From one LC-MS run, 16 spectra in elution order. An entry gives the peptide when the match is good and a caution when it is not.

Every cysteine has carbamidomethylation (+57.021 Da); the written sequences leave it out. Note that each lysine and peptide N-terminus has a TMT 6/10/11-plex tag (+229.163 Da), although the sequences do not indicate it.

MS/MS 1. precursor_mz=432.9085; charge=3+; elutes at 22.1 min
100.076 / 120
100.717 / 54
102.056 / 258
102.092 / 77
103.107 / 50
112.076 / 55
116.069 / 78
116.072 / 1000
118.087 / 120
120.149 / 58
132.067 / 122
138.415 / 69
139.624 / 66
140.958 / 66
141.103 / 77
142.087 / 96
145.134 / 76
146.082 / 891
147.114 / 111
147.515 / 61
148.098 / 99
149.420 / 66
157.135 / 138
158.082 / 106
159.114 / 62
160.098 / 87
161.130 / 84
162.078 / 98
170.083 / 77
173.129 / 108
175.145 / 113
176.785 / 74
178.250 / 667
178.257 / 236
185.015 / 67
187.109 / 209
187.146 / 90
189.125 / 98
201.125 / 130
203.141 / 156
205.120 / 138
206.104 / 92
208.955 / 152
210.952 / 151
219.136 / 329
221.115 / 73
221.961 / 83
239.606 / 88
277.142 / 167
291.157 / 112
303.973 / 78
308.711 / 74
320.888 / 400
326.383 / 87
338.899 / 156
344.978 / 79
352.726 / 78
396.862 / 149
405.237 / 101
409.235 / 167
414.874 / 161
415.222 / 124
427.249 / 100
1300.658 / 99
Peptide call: no reliable match

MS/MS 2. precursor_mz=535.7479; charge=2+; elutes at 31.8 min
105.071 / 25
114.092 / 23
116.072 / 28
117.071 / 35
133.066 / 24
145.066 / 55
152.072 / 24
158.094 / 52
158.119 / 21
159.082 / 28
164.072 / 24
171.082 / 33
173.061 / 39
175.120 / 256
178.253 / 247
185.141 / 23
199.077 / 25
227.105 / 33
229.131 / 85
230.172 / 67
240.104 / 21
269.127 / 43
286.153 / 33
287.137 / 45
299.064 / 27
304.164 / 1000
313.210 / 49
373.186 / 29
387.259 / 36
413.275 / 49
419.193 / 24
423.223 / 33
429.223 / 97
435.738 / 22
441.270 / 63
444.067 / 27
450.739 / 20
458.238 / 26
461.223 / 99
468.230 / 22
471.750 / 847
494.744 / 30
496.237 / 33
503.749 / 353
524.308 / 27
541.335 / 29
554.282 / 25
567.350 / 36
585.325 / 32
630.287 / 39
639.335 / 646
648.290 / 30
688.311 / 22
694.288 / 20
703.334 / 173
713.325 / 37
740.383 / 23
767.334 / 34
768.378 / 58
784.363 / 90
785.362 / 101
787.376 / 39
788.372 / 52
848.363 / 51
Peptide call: no peptide assigned

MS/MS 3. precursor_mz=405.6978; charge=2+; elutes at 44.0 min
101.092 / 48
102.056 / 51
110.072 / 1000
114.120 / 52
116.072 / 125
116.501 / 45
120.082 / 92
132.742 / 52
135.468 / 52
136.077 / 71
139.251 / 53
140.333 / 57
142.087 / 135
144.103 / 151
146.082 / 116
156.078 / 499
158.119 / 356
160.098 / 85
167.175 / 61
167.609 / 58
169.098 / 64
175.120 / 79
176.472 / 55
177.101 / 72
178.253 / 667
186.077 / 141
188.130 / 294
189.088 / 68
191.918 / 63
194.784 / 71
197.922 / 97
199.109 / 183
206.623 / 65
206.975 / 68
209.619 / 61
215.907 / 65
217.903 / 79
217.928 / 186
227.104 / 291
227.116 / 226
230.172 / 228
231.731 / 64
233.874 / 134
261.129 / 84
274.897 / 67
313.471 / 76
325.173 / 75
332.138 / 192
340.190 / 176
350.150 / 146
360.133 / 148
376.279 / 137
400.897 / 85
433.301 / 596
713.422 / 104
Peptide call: unassigned

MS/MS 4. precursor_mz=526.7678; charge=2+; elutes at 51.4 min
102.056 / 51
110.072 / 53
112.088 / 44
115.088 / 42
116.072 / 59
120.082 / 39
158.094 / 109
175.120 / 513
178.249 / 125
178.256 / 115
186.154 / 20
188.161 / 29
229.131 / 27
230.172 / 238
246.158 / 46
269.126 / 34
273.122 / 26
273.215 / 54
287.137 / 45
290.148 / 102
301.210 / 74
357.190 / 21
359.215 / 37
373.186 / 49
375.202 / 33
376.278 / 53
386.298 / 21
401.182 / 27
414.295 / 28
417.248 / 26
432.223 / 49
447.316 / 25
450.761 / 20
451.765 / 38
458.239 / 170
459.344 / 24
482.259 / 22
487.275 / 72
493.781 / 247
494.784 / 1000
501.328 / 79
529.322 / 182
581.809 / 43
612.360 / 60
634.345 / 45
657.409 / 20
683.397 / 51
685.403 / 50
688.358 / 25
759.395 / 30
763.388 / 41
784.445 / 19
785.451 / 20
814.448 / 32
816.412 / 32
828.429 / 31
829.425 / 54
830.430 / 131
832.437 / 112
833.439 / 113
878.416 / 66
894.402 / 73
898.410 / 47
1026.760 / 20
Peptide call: no confident match

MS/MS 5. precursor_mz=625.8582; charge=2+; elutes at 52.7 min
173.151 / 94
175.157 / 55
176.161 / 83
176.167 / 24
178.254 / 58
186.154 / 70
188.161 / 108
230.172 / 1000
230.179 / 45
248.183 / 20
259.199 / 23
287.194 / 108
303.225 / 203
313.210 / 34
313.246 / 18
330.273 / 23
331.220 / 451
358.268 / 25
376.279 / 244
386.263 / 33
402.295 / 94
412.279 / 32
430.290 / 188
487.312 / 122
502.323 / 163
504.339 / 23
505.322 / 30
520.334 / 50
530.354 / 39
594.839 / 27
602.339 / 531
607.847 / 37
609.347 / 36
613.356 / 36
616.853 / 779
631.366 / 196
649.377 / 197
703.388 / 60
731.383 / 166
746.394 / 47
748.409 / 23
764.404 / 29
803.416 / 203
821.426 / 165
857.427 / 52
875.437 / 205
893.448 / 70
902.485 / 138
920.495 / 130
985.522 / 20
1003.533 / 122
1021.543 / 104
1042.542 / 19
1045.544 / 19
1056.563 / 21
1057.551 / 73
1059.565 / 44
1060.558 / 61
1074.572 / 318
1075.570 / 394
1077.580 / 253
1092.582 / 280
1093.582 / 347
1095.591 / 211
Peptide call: unassigned

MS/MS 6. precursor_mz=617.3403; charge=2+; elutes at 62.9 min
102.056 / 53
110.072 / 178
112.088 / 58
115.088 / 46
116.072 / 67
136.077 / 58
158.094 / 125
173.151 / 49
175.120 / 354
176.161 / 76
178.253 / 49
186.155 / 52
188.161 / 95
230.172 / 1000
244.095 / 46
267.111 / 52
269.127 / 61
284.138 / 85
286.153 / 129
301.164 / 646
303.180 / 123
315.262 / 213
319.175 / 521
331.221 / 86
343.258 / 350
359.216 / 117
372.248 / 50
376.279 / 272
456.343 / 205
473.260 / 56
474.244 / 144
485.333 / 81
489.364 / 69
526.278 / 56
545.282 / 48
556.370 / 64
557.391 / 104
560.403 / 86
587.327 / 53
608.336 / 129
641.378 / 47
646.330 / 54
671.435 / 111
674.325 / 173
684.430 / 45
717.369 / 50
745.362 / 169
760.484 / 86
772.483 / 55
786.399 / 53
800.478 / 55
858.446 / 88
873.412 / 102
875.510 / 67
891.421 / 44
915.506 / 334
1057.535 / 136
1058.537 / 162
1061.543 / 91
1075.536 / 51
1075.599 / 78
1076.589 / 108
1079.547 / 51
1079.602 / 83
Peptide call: no peptide assigned

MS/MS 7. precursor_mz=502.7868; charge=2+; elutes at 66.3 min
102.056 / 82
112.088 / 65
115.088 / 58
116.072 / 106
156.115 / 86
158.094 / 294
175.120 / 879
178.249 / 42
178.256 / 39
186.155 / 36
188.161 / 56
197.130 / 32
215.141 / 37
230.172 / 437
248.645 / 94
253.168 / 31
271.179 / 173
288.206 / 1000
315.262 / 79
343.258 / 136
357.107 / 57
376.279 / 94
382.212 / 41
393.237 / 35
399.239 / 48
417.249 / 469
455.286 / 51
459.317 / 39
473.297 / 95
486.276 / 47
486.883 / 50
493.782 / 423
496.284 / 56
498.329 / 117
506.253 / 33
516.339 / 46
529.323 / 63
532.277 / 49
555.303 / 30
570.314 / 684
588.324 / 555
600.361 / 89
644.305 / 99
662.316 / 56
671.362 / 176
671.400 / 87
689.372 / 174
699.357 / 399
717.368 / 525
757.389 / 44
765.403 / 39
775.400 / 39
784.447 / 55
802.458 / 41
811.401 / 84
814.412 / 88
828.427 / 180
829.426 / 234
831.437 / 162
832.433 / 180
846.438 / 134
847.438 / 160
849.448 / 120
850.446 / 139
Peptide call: ATADELR
Confidence: 0.25
Other possibilities: ATADEIR, 0.10
The I/L forms fit the peaks equally well.
Fragment annotation (best match): 288.21 y2; 175.12 y1; 570.31 b4-18; 588.32 b4; 717.37 b5; 417.25 y3; 230.17 tag ion; 493.78 p-18^2; 699.36 b5-18; 158.09 y1-17; 689.37 a5; 271.18 y2-17; 473.30 b3; 102.06 immonium E; 112.09 immonium R-17; 455.29 b3-18; 532.28 y4; 399.24 y3-18

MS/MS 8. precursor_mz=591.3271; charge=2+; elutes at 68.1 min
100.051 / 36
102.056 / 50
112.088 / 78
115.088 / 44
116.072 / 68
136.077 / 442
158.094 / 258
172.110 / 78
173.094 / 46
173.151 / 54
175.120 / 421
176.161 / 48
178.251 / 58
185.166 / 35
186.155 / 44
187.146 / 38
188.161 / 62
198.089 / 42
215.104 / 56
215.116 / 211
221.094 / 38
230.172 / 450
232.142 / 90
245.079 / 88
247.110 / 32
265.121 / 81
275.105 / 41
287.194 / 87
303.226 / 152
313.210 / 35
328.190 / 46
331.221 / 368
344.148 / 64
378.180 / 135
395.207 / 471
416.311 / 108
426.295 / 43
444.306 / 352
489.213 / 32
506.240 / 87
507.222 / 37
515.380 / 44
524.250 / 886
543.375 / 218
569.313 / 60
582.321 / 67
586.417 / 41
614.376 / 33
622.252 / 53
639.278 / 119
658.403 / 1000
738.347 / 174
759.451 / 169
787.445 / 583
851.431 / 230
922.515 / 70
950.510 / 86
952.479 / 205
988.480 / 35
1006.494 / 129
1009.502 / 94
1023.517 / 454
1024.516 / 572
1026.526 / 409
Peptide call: TDEIVYGR
Confidence: 0.40
Fragment annotation: 787.45 b5; 395.21 y3; 230.17 tag ion; 136.08 immonium Y; 175.12 y1; 331.22 b1; 158.09 y1-17; 851.43 y7; 215.12 y2-17; 759.45 a5; 303.23 a1; 378.18 y3-17; 232.14 y2; 950.51 b6; 112.09 immonium R-17; 922.52 a6; 582.32 p-18^2; 102.06 immonium E

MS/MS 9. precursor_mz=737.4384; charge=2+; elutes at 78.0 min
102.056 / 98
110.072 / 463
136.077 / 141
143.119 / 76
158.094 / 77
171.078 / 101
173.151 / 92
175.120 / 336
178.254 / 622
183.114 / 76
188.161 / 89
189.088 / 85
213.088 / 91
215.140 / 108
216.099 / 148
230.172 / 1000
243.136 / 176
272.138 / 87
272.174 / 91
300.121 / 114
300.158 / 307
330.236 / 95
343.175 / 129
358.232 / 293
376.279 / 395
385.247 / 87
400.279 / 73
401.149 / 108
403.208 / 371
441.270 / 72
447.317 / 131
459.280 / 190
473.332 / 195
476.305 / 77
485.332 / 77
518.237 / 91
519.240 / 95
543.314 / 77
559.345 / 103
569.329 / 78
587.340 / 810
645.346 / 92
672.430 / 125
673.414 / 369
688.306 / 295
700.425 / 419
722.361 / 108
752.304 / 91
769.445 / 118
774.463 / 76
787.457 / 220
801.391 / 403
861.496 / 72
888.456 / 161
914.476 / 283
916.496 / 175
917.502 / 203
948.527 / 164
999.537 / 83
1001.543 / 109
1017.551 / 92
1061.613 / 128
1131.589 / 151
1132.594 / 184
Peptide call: GIETEELPK
Confidence: 0.60
Fragment annotation: 230.17 tag ion; 376.28 y1; 358.23 y4^2; 473.33 y2; 888.46 b6; 1001.54 b7; 102.06 immonium E; 400.28 b2

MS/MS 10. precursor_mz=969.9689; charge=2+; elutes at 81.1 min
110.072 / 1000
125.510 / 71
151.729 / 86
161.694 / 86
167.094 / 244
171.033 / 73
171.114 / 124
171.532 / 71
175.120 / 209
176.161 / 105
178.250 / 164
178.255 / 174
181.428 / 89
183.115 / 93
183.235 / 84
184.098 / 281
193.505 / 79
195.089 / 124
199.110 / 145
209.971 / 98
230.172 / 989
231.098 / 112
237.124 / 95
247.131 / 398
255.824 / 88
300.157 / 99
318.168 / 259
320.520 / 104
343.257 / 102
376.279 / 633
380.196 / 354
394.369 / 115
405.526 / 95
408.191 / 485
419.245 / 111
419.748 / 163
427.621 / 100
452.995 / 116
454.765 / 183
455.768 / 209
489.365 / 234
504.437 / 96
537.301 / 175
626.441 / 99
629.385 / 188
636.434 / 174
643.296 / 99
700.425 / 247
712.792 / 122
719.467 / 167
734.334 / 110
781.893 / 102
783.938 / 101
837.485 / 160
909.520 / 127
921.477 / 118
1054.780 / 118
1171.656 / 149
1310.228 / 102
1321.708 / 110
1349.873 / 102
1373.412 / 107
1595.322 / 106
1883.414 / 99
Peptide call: no peptide assigned

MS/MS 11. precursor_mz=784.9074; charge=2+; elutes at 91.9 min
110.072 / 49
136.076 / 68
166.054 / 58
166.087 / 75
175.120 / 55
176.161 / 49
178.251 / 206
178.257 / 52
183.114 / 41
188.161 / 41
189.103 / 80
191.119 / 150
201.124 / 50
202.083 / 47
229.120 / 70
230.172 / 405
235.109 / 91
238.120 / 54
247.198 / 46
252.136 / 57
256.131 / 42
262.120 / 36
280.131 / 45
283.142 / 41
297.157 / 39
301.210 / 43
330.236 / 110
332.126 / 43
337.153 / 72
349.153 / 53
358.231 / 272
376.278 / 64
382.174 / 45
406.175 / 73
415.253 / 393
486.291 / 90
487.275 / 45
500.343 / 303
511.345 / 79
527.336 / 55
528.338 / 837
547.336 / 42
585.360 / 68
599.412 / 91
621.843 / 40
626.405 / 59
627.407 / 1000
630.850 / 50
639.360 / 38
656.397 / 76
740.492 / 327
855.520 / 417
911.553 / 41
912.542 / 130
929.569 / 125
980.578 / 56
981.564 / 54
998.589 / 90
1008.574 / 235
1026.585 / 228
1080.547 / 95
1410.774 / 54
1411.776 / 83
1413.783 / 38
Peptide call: unassigned

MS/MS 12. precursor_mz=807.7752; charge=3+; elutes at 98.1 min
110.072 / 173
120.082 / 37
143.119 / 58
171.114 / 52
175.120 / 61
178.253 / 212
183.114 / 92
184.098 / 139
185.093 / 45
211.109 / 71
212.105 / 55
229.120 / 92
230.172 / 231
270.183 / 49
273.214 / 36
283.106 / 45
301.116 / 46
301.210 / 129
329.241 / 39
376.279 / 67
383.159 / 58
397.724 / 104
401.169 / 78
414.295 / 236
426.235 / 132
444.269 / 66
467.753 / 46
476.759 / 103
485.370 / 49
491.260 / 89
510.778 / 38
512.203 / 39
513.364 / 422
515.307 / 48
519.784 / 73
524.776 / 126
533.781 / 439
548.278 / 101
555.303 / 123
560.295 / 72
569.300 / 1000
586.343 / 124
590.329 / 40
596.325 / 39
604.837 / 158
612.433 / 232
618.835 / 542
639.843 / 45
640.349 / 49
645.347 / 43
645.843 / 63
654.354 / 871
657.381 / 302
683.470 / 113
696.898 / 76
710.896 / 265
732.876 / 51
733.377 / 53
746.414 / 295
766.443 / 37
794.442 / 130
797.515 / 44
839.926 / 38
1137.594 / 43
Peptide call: none found

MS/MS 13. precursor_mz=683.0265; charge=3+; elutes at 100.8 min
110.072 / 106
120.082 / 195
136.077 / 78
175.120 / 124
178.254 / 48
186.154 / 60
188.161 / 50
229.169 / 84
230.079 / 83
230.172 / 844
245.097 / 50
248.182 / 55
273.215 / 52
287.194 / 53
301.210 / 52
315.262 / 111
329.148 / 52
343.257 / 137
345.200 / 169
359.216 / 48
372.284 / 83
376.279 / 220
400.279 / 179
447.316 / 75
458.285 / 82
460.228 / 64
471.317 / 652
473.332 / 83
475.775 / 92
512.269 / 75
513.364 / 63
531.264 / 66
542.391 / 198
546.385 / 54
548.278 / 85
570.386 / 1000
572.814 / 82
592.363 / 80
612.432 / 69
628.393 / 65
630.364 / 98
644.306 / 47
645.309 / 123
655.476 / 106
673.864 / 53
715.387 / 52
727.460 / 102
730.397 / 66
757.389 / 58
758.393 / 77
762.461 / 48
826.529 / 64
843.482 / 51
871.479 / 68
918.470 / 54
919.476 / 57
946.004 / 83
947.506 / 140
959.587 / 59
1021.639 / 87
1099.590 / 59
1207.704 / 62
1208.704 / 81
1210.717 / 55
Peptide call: no peptide assigned

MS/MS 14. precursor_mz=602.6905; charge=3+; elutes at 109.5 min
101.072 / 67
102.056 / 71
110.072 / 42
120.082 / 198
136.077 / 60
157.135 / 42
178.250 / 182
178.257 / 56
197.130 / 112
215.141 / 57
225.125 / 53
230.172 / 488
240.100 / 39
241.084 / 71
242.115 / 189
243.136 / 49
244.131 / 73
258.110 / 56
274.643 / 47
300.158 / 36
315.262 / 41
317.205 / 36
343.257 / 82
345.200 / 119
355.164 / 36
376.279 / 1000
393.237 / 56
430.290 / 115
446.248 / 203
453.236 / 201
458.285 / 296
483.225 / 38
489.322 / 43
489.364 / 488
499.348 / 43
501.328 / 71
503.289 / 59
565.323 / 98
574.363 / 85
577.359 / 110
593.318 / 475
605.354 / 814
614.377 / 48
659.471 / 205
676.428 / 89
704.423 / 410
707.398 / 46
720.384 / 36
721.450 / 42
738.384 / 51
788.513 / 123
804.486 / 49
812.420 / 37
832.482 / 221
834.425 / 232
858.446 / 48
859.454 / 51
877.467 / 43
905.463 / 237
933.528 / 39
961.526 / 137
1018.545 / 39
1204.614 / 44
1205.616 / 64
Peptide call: none found

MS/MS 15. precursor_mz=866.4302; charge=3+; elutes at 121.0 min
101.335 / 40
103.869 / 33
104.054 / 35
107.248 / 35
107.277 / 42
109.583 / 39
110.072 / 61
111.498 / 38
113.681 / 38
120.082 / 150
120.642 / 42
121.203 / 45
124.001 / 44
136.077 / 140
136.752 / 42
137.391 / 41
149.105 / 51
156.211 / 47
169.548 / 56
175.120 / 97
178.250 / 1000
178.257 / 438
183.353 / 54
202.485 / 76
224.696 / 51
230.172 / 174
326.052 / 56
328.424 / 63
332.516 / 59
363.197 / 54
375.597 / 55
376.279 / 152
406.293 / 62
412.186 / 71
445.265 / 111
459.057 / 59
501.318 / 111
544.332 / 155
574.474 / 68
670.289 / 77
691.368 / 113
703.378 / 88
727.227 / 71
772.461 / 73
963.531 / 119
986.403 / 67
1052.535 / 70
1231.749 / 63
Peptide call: SQVM(+15.99)YFDFENQFLSDLNVR
Confidence: 0.85
Fragment annotation: 230.17 tag ion; 544.33 b3; 120.08 immonium F; 136.08 immonium Y; 963.53 y8; 691.37 b4; 445.27 b2; 501.32 y4; 175.12 y1; 703.38 y6; 1052.54 b7-64; 104.05 immonium M

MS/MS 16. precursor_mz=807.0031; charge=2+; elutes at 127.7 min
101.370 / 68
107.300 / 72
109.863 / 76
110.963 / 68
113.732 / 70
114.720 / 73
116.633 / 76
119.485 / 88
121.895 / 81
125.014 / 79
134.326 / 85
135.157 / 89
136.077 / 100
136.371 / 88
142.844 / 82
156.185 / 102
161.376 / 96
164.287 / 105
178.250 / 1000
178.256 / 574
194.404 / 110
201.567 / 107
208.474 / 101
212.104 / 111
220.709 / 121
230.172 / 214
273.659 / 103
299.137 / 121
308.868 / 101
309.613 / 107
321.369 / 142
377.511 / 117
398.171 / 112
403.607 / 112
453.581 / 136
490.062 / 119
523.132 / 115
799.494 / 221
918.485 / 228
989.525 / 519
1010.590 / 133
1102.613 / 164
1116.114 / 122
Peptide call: not identified

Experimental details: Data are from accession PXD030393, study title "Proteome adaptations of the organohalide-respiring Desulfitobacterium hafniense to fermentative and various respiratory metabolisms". Sampled organism(s): Desulfitobacterium hafniense DCB-2. Sample conditions: strain: DCB-2; material: cells; extract: OFF-Gel peptide fraction; fraction: 01. Enzyme used for proteolysis: trypsin. MS/MS on Orbitrap Fusion Lumos, fragmentation by HCD.